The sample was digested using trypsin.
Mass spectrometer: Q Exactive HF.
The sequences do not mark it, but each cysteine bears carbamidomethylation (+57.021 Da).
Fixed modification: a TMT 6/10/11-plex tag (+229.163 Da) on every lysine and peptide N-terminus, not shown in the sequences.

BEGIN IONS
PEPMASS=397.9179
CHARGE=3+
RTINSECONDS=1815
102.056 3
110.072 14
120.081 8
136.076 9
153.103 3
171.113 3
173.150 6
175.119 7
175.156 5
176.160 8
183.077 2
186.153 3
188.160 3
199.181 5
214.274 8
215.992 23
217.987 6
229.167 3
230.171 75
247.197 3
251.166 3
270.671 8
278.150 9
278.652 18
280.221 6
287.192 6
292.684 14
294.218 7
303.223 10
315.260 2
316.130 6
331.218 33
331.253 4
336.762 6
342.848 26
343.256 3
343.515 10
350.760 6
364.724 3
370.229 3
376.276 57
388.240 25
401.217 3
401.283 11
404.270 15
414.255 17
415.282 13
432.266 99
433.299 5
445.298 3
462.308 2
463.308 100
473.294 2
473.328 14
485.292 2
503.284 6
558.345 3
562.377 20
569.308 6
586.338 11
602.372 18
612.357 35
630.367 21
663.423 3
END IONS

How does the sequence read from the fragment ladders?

Since the precursor at m/z 397.9179 has charge 3+, its neutral mass is 1190.732 Da.

Here is the y series, read from the C-terminus and starting from water plus a proton (19.018):
y1 376.276: +357.258 = K(+229.16)
y2 463.308: +87.032 = S
y3 562.377: +99.069 = V
y4 663.423: +101.046 = T
From the last y ion to the whole peptide (MH+): 528.32 = a mass that would fit L/I + W, after taking off the terminal +229.16

Reading from the N-terminal end, the b series starts at a proton (1.007):
b1 331.218: +330.211 = T with the terminal +229.16
b2 432.266: +101.048 = T
b4 630.367: +198.101 = a mass that would fit P + T
From the last b ion to the whole peptide (MH+, less water): 543.36 = unidentified residues

From b 432.266, y 663.423 and the neutral mass: 97.06 = P

The matched peptide reads TTPTVSK and has a calculated mass of 1190.728 Da.

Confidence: 0.99
Peak identities: 376.276: y1, 463.308: y2, 562.377: y3, 663.423: y4, 331.218: b1, 432.266: b2, 630.367: b4, 445.298: y2-H2O, 414.255: b2-H2O, 612.357: b4-H2O, 303.223: a1, 404.270: a2, 602.372: a4, 230.171: whole tag